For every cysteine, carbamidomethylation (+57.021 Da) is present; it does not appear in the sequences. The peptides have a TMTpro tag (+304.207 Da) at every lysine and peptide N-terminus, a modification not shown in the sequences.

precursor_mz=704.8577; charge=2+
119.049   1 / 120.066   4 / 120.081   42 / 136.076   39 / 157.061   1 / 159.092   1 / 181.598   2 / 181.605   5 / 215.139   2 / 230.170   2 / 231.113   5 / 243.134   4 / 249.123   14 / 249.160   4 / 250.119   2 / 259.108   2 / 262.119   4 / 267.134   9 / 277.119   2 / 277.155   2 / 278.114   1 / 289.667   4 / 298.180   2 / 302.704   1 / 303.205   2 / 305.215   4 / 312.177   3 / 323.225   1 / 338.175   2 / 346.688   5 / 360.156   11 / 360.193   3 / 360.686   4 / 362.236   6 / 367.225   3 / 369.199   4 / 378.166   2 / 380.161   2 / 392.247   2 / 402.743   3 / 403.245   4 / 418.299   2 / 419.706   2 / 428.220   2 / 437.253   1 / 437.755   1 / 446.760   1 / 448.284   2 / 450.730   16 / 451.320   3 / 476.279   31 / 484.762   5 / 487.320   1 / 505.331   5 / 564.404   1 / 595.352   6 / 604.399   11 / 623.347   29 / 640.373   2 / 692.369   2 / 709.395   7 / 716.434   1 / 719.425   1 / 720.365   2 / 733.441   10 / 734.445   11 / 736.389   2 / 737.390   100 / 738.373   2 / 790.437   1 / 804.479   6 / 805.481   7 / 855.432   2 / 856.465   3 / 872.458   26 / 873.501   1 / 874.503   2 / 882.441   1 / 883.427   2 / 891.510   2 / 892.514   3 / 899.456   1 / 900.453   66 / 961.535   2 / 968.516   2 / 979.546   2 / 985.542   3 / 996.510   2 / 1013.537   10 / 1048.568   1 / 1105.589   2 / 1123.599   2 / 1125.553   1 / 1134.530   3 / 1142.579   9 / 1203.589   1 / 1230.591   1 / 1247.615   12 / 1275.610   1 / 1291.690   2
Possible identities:
1. GNFNYIEFT: confident, 99%
PTMs: only the fixed ones; Calculated monoisotopic mass: 1407.6995 Da; Explained intensity: 67%; Bond coverage: 8 of 8; Measured neutral mass: 1407.701 Da; Order not fixed by the main ion series: none
Interpreted peaks:
120.066 → y(1)+
120.081 → Imm-F
136.076 → Imm-Y
215.139 → IE-CO internal
243.134 → IE internal
249.123 → y(2)-H2O+
249.160 → YI-CO internal
250.119 → NY-CO internal
259.108 → EF-H2O internal
262.119 → NF internal
267.134 → y(2)+
277.119 → EF internal
277.155 → YI internal
278.114 → NY internal
305.215 → tag ion
362.236 → b(1)+
378.166 → y(3)-H2O+
448.284 → a(2)+
476.279 → b(2)+
595.352 → a(3)+
623.347 → b(3)+
709.395 → a(4)+
720.365 → b(4)-NH3+
737.390 → b(4)+
872.458 → a(5)+
882.441 → b(5)-H2O+
883.427 → b(5)-NH3+
900.453 → b(5)+
985.542 → a(6)+
996.510 → b(6)-NH3+
1013.537 → b(6)+
1125.553 → b(7)-NH3+
1142.579 → b(7)+

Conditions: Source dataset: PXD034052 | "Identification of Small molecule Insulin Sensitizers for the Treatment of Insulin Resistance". Material from Mus musculus was analysed. Reduction, alkylation, SP3 cleanup, trypsin/Lys-C digestion, TMTpro-16plex labelling, pooling, basic pH reverse-phase fractionation (24 fractions, 12 analysed), stage-tip desalting, LC-MS/MS on Orbitrap Eclipse. Recorded for this sample: multiplex: pooled TMTpro-16plex channels of mixed experimental conditions. The enzyme used for digestion was trypsin. These are HCD spectra acquired on Orbitrap Eclipse.